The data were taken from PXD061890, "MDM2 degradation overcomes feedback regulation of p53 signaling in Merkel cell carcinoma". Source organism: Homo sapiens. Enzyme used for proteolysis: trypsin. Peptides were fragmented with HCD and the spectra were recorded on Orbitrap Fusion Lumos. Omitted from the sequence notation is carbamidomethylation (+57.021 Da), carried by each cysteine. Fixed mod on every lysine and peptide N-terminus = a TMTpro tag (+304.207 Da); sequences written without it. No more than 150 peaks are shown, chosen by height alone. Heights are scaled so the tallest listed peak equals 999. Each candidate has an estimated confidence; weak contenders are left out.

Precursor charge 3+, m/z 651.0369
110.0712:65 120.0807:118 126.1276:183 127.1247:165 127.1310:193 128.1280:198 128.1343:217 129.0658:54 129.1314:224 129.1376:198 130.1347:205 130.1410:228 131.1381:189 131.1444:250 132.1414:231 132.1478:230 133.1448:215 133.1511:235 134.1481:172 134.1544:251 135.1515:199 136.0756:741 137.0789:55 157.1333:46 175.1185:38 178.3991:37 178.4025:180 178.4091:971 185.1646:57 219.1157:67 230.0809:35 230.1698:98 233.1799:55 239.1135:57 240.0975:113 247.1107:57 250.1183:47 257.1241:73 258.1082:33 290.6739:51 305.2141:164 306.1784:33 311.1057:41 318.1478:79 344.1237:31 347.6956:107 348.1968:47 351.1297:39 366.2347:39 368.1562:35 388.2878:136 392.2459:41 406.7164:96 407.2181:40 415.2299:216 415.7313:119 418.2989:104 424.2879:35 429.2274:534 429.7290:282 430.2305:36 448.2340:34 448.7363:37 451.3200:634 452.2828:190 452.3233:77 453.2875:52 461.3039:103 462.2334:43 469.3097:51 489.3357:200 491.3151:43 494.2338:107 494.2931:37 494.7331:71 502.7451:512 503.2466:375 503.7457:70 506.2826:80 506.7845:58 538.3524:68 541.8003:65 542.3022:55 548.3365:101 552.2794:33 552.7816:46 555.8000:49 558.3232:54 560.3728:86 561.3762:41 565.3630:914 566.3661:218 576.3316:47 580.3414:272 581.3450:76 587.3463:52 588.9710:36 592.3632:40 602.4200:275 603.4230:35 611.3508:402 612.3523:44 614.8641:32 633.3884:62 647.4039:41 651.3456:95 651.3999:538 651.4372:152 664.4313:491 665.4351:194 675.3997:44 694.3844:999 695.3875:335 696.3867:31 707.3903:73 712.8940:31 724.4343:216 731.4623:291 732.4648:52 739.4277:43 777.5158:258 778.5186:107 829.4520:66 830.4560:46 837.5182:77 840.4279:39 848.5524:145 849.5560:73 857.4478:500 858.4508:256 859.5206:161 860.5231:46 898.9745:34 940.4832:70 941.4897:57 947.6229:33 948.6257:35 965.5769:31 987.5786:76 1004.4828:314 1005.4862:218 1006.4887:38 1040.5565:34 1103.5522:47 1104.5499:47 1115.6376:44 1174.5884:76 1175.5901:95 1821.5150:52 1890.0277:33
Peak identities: y1 +K (451.3200) | y2 +N (565.3630) | y3 +V (664.4313) | y4 +L (777.5158) | y5 +A (848.5524) | y6 +V (947.6229) | b1 +F (452.2828) | b2 +Q (580.3414) | b3 +N (694.3844) | b4 +Y (857.4478) | b5 +M[Oxidation] (1004.4828) | b6 +V (1103.5522) | b7 +A (1174.5884) | y2-NH3 (548.3365) | y3-NH3 (647.4039) | b4-NH3 (840.4279) | b5-CH4SO (940.4832) | a1 (424.2879) | a4 (829.4520) | internal M[Oxidation]V-CO (219.1157) | internal M[Oxidation]V (247.1107) | internal YM[Oxidation] (311.1057) | internal M[Oxidation]VA (318.1478) | Imm-F (120.0807) | Imm-Y (136.0756) | cleaved tag (305.2141) | reporter ion (126.1276) | reporter ion (127.1247) | reporter ion (127.1310) | reporter ion (128.1280) | reporter ion (128.1343) | reporter ion (129.1314) | reporter ion (129.1376) | reporter ion (130.1347) | reporter ion (130.1410) | reporter ion (131.1381) | reporter ion (131.1444) | reporter ion (132.1414) | reporter ion (132.1478) | reporter ion (133.1448) | reporter ion (133.1511) | reporter ion (134.1481) | reporter ion (134.1544) | reporter ion (135.1515) | Imm-Y iso1 (137.0789) | y1 iso1 (452.3233) | b1 iso1 (453.2875) | y2 iso1 (566.3661) | b2 iso1 (581.3450) | y3 iso1 (665.4351) | b3 iso1 (695.3875) | b3 iso2 (696.3867) | y4 iso1 (778.5186) | a4 iso1 (830.4560) | y5 iso1 (849.5560) | b4 iso1 (858.4508) | b5-CH4SO iso1 (941.4897) | y6 iso1 (948.6257) | b5 iso1 (1005.4862) | b5 iso2 (1006.4887) | b6 iso1 (1104.5499) | b7 iso1 (1175.5901)
Best candidate: FQNYM[Oxidation]VALVNK - very high
Monoisotopic mass: 1950.0894 Da
Precursor error: -0.3 ppm
Protein: Autophagy-related protein 9A (ATG9A, Q7Z3C6)
Precursor neutral mass: 1950.089 Da